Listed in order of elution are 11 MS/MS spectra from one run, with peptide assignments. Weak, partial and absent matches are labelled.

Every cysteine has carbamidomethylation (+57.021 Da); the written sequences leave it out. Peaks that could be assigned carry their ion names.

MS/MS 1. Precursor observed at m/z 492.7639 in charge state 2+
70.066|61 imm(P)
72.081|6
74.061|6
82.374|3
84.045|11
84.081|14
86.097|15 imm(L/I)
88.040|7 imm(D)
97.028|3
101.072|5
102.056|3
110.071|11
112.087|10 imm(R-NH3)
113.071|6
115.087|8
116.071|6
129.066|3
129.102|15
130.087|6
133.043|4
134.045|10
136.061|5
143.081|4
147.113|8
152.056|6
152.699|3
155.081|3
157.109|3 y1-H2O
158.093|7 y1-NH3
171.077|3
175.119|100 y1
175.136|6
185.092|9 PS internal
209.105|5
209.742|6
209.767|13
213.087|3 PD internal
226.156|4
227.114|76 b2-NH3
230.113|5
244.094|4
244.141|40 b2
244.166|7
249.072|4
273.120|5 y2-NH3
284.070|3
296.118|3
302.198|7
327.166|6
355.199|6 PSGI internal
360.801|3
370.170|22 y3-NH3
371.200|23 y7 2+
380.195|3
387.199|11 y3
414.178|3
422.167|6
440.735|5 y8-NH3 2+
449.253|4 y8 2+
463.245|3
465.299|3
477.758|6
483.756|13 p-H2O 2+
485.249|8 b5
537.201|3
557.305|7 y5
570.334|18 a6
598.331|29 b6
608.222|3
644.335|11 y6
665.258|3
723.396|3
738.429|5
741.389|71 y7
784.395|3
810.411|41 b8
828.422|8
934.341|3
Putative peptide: SRPSGIPDR 99%
Elemental formula: C40H69N15O14
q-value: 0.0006
Precursor neutral mass: 983.513 Da

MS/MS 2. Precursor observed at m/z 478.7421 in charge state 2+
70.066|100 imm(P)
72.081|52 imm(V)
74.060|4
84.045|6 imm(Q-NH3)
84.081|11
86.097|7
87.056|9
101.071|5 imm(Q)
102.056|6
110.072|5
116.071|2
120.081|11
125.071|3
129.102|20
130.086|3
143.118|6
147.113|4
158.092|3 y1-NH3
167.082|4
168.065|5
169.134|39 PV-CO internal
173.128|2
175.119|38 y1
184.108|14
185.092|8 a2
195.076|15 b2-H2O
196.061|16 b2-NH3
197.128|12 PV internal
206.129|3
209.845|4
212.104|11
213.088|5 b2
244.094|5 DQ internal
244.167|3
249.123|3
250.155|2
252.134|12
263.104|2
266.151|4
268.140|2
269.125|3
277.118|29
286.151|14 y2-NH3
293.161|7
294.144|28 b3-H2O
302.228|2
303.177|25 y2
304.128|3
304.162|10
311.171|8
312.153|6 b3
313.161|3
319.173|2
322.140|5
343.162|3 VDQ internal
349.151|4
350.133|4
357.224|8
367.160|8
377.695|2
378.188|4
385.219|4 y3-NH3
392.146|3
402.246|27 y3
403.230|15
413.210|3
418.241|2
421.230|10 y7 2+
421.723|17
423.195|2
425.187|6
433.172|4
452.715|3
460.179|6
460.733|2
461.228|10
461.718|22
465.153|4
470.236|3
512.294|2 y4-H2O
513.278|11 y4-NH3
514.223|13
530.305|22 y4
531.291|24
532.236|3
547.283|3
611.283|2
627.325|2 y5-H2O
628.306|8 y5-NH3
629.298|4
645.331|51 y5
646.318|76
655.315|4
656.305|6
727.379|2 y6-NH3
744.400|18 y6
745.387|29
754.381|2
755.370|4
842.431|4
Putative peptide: N(+0.98)PVDQVQR 60%; alternatively NPVDQ(+0.98)VQR 25%
Same sequence; the site is what is uncertain.
Precursor neutral mass: 955.470 Da

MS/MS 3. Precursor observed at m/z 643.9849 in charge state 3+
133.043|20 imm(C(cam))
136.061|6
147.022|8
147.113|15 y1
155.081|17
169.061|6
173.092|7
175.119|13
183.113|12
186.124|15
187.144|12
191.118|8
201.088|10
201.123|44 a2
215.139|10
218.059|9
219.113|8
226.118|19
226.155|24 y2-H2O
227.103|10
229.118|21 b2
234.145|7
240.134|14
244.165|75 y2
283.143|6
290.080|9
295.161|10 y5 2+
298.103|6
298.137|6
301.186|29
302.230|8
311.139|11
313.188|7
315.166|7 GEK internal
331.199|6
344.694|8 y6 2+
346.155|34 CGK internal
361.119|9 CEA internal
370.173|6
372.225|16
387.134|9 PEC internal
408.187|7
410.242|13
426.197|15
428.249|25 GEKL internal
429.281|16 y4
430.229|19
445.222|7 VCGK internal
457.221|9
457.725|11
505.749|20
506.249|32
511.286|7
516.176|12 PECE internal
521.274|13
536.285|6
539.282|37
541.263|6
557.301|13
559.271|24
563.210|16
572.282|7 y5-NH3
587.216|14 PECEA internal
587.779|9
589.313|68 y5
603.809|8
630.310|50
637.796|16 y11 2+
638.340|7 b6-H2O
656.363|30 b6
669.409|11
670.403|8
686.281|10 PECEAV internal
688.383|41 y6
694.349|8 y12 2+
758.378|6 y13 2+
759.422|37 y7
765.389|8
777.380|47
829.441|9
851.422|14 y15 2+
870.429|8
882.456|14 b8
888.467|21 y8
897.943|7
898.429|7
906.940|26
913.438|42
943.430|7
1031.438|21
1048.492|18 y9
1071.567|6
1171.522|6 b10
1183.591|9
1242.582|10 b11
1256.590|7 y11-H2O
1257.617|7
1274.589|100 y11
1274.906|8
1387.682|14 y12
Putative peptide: (+27.99)-VTGEKLPECEAVCGKPK 40%; alternatively VT(+27.99)GEKLPECEAVCGKPK 40%; alternatively other 20%
Same sequence; the site is what is uncertain.
Precursor neutral mass: 1928.933 Da

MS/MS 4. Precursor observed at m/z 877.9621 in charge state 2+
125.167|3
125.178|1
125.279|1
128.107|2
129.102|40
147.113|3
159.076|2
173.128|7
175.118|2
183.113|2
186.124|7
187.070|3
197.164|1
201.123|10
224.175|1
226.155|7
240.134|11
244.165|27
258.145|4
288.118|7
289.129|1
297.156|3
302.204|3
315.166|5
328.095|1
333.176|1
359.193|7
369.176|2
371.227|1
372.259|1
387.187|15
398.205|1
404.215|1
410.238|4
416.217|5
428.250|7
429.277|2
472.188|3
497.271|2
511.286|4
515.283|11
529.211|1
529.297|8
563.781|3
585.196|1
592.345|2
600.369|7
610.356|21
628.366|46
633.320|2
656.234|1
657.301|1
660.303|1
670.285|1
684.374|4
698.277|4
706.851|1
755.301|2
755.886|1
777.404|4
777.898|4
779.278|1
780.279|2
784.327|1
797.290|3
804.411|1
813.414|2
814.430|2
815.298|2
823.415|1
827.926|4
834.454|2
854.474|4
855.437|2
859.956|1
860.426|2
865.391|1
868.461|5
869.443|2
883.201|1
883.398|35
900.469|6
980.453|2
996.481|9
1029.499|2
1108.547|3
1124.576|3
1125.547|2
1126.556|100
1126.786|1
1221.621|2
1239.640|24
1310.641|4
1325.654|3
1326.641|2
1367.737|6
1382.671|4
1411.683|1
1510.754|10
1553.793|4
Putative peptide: unknown
Precursor neutral mass: 1753.910 Da

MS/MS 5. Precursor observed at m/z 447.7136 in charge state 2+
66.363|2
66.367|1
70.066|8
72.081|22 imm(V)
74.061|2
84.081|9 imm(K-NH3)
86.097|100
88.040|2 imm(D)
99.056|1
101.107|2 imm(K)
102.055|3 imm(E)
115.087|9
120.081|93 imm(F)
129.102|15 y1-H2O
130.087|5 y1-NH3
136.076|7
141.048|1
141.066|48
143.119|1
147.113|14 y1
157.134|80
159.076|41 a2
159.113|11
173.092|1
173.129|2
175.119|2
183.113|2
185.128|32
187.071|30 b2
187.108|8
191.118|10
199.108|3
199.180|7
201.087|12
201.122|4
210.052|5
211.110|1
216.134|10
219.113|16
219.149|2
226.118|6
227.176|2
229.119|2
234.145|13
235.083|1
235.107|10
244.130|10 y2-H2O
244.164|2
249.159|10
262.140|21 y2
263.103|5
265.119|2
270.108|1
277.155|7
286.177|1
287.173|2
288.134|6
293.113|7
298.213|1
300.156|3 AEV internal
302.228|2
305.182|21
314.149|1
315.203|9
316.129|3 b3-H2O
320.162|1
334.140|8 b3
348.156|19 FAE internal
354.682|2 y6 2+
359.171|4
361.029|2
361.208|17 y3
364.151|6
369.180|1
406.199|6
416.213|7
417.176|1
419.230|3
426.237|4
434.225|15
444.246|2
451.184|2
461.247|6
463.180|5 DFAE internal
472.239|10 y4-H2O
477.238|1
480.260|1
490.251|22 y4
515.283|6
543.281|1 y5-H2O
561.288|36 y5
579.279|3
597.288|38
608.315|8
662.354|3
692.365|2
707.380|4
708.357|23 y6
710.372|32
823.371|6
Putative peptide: ADFAEVS(+27.99)K 90%
Elemental formula: C39H59N9O15
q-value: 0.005
Precursor neutral mass: 893.413 Da

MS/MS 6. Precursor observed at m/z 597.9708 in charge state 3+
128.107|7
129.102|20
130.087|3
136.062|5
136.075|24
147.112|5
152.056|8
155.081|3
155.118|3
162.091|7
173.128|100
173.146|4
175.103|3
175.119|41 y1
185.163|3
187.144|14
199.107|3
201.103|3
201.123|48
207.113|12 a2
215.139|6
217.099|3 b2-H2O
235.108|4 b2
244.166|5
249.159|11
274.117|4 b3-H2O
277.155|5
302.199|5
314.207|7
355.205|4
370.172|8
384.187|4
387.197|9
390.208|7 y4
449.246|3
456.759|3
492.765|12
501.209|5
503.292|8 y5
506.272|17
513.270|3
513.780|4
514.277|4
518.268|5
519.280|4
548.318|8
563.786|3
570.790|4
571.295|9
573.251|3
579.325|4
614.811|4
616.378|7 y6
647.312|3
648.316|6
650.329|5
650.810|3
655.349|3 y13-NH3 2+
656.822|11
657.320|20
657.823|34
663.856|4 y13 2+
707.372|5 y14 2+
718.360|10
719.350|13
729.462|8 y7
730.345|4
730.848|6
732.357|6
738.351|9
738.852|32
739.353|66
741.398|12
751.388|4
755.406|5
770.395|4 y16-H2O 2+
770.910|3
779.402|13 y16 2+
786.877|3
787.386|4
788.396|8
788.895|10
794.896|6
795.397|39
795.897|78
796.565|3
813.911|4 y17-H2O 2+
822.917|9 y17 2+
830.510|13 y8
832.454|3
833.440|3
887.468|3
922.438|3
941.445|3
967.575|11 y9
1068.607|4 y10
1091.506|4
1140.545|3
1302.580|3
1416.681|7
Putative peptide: FSGSSSGNTHTLLISGAR 75%; alternatively other 25%
Precursor neutral mass: 1790.891 Da

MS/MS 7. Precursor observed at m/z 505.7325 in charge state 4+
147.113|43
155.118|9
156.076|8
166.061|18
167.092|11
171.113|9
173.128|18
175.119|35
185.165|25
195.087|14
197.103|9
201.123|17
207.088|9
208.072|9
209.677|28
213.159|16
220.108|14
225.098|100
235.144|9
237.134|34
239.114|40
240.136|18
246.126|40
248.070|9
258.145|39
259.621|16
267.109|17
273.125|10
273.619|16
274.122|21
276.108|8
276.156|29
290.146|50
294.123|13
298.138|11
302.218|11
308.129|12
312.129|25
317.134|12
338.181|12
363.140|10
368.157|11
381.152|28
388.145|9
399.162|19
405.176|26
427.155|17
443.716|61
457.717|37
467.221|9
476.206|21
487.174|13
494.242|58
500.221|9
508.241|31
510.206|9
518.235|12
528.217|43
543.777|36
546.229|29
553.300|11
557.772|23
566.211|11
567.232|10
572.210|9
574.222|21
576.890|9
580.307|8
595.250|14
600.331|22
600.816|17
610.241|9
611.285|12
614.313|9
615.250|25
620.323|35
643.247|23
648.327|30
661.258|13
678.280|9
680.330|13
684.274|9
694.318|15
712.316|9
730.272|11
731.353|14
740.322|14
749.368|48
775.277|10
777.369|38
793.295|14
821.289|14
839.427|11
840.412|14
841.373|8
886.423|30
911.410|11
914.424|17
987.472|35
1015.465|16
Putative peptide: not identified
Precursor neutral mass: 2018.901 Da

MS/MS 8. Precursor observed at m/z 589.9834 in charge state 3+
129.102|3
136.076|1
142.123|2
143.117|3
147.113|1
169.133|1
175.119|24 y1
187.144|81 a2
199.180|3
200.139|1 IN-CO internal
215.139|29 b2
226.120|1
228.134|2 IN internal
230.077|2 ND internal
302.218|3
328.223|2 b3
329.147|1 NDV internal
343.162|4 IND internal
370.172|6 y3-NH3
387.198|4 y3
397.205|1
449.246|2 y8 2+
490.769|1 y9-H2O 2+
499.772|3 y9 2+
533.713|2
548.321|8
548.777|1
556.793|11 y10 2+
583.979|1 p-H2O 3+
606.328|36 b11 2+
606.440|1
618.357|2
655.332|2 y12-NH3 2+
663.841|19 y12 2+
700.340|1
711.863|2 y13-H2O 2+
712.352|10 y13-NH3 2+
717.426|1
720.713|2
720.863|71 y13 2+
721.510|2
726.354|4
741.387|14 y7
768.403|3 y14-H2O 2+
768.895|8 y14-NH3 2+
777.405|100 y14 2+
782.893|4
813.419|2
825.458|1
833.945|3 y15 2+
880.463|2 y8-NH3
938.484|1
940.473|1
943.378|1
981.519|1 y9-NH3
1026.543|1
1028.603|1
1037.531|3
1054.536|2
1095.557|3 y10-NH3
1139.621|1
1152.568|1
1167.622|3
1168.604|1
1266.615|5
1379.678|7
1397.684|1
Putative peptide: TLINDVNTRPSGIPDR 75%; alternatively other 25%
Precursor neutral mass: 1766.928 Da

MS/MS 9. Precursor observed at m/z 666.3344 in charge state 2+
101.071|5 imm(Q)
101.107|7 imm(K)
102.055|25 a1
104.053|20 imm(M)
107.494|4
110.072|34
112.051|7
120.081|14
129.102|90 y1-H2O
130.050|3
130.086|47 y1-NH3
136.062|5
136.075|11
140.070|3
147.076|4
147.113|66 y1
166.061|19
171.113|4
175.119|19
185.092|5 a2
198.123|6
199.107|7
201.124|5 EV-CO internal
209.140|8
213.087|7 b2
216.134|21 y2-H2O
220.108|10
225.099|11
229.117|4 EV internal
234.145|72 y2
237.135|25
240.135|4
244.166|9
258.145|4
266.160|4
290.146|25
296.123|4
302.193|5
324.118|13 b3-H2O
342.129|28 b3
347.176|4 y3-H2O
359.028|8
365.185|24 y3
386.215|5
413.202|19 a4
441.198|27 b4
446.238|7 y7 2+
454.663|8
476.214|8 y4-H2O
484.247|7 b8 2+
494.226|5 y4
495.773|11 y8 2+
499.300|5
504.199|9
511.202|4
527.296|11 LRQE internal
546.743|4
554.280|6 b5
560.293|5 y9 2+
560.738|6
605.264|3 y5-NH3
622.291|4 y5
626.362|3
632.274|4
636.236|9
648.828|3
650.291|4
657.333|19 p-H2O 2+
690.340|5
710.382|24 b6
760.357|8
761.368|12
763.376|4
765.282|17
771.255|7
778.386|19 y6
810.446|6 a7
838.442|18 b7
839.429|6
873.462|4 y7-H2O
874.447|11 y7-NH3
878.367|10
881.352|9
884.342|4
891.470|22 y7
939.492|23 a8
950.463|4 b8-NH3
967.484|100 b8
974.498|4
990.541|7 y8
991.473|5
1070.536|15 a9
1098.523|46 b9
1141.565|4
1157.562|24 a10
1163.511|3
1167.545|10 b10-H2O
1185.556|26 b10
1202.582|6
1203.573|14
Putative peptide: ET(-18.01)EVLRQEMSK 60%; alternatively E(-18.01)TEVLRQEMSK 25%; alternatively other 15%
Same sequence; the site is what is uncertain.
Precursor neutral mass: 1330.654 Da

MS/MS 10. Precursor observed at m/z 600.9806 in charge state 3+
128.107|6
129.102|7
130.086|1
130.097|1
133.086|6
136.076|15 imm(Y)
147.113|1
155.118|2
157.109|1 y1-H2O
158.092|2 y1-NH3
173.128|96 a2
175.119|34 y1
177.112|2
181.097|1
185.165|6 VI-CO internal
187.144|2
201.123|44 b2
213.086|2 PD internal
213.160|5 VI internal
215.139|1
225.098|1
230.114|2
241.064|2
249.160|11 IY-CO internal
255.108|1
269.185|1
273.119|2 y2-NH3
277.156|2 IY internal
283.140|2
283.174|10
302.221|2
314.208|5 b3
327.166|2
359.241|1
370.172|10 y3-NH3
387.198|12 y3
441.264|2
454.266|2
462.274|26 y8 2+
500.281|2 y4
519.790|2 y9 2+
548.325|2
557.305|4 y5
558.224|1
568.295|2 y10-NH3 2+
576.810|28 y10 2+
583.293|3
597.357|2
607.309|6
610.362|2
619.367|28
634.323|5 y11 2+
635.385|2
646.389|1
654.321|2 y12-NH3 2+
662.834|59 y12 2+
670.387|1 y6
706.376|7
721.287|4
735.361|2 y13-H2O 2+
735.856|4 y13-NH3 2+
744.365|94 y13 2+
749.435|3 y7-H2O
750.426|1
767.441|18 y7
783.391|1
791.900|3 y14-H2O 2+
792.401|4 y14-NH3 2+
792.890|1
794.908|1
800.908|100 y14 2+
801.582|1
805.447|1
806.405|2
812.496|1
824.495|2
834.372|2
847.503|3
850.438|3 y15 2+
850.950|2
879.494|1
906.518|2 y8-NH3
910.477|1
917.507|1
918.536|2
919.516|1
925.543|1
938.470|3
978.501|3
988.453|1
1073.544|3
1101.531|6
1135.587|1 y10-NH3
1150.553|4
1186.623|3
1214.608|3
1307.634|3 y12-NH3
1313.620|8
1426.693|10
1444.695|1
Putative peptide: TVIYGDNDRPLGIPDR 75%; alternatively other 25%
Precursor neutral mass: 1799.920 Da

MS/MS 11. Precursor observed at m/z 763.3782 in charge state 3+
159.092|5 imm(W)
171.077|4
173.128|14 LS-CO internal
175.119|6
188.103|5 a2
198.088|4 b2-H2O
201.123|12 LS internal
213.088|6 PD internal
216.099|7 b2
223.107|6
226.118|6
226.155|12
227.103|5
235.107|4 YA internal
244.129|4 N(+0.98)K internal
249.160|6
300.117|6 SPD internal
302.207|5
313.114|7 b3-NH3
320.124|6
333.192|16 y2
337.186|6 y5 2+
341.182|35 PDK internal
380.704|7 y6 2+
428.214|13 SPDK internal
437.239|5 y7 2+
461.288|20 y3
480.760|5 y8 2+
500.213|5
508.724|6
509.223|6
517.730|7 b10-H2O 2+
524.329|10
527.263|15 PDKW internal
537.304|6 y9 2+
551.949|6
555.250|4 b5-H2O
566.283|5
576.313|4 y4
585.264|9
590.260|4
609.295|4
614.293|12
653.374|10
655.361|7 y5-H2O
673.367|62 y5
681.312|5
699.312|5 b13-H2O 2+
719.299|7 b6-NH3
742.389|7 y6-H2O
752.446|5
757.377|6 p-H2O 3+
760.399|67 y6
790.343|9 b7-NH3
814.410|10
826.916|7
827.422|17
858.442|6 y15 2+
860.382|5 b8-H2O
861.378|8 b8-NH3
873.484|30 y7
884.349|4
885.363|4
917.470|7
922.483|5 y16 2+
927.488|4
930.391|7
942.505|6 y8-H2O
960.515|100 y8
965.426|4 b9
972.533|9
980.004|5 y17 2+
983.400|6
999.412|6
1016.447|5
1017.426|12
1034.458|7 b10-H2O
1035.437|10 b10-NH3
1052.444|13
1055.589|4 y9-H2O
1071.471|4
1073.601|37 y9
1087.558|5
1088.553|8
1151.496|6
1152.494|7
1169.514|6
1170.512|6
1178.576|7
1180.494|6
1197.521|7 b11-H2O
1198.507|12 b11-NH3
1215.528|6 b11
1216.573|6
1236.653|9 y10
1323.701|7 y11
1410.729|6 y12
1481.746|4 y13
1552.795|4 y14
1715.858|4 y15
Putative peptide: QSNN(+0.98)KYAASSYLSLSPDKWK 85%; alternatively QSN(+0.98)NKYAASSYLSLSPDKWK 15%
Same sequence; the site is what is uncertain.
Elemental formula: C102H154N26O34
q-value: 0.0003
Precursor neutral mass: 2287.113 Da

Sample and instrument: Organism of origin: Ursus arctos arctos. Sample conditions: material: blood plasma (EDTA); extract: 50K MWCO filter permeate. The peptides result from digestion with trypsin. Data were collected with HCD fragmentation on Q Exactive HF.